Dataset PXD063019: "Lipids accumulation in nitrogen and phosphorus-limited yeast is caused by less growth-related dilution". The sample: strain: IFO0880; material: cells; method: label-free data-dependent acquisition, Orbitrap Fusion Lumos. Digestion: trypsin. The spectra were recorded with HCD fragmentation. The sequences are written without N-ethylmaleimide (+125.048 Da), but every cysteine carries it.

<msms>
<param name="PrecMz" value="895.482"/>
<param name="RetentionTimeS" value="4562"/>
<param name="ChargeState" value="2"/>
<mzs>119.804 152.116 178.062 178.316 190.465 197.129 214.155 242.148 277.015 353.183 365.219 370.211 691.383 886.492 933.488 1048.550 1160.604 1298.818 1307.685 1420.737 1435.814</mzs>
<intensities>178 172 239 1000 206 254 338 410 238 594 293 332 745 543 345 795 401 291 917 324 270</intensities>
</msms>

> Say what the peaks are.
- a(2), 214.16
- b(2), 242.15
- b(3)-NH3, 353.18
- y(3), 365.22
- b(3), 370.21
- y(6), 691.38
- parent-H2O²⁺, 886.49
- y(8), 933.49
- y(10), 1160.60
- y(11), 1307.69
- y(12), 1420.74

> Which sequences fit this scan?
QIQIFNLNQPTQAFK (99%)

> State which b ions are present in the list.
b2 and b3.

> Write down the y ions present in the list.
y3, y6, y8, y10, y11 and y12.

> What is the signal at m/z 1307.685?
The m/z 1307.685 peak is y(11), meaning the last 11 residues (FNLNQPTQAFK), charge 1+.

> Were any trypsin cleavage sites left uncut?
None.